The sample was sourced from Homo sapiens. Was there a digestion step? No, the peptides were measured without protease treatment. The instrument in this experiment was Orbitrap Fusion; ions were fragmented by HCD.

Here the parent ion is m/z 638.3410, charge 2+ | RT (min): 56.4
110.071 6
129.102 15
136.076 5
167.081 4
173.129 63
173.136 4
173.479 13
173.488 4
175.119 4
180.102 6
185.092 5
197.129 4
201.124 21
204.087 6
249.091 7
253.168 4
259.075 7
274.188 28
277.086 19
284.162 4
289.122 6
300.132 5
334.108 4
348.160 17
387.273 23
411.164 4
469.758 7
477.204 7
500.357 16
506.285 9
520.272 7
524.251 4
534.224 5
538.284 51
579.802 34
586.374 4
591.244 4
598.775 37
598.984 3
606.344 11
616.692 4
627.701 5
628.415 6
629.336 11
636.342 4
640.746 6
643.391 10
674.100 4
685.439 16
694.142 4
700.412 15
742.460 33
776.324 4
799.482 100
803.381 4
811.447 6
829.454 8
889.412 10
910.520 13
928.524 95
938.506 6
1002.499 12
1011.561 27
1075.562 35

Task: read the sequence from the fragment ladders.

Since the precursor at m/z 638.3410 has charge 2+, its neutral mass is 1274.667 Da.

y ions in order from the C-terminus, measured from water plus a proton (19.018):
y2 274.188: +255.170 = a gap, perhaps R + V
y3 387.273: +113.085 = L/I
y4 500.357: +113.084 = L/I
y5 628.415: +128.058 = Q
y6 685.439: +57.024 = G
y7 742.460: +57.021 = G
y8 799.482: +57.022 = G
y9 928.524: +129.042 = E
y10 1075.562: +147.038 = M(+15.99)
The last y ion falls 200.11 short of MH+, which corresponds to a gap, perhaps L/I + S, or T + V

The b ions, taken from the N-terminus, build up from a proton (1.007):
b2 201.124: +200.117 = a gap, perhaps L/I + S, or T + V
b3 348.160: +147.036 = M(+15.99)
b4 477.204: +129.044 = E
b5 534.224: +57.020 = G
b6 591.244: +57.020 = G
b8 776.324: +185.080 = a gap, perhaps A + N, or G + Q
b9 889.412: +113.088 = L/I
b10 1002.499: +113.087 = L/I
From the final b ion to the full peptide (MH+, water subtracted): 255.17 = a gap, perhaps R + V

These singly charged ions give only part of the sequence: [200.117]M[Oxidation]EGGGQLL[255.170]. L is written for L/I.

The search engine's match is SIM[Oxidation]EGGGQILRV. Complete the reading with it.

The gap of 200.117 is SI, calculated 200.116.
The gap of 255.170 is RV, calculated 255.170.
Total: 1274.665 Da calculated, 1274.667 Da from the precursor.

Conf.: 99%
Ion assignments:
173.13: a2
201.12: b2
249.09: internal M[Oxidation]E-CO
259.08: internal M[Oxidation]E-H2O
274.19: y2
277.09: internal M[Oxidation]E
284.16: b3-CH4SO
300.13: internal GGGQ
334.11: internal M[Oxidation]EG
348.16: b3
387.27: y3
477.20: b4
500.36: y4
506.29: y10-CH4SO²⁺
534.22: b5
538.28: y10²⁺
579.80: b11²⁺
591.24: b6
606.34: p-CH4SO²⁺
628.42: y5
629.34: p-H2O²⁺
685.44: y6
742.46: y7
776.32: b8
799.48: y8
889.41: b9
910.52: y9-H2O
928.52: y9
1002.50: b10
1011.56: y10-CH4SO
1075.56: y10